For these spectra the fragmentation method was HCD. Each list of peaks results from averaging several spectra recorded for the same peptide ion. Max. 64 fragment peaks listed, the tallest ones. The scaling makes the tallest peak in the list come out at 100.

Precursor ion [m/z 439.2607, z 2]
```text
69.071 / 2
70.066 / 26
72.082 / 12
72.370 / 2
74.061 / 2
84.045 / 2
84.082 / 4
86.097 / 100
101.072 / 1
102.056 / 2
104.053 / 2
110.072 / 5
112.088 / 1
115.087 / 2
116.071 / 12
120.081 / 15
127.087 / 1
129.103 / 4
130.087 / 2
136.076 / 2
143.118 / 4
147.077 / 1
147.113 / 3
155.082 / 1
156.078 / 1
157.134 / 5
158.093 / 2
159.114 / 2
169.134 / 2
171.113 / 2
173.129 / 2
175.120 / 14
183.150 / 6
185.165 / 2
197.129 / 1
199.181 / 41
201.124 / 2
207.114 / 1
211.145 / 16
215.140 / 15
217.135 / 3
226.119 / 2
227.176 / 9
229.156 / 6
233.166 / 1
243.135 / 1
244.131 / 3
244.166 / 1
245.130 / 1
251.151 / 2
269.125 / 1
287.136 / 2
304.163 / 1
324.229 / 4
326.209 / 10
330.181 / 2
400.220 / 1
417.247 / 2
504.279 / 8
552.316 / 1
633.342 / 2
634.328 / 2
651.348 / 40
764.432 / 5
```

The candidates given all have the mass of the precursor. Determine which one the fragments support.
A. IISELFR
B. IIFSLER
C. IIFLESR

Answer: B

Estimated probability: 99%
Identified fragments: 84.045 Imm-E-18; 86.097 Imm-L/I; 102.056 Imm-E; 112.088 Imm-R-17; 120.081 Imm-F; 158.093 y1-17; 173.129 SL-28 internal; 175.120 y1; 199.181 a2; 201.124 SL internal; 215.140 LE-28 internal; 227.176 b2; 243.135 LE internal; 244.131 y4-17(2+); 287.136 y2-17; 304.163 y2; 400.220 y3-17; 417.247 y3; 504.279 y4; 633.342 y5-18; 634.328 y5-17; 651.348 y5; 764.432 y6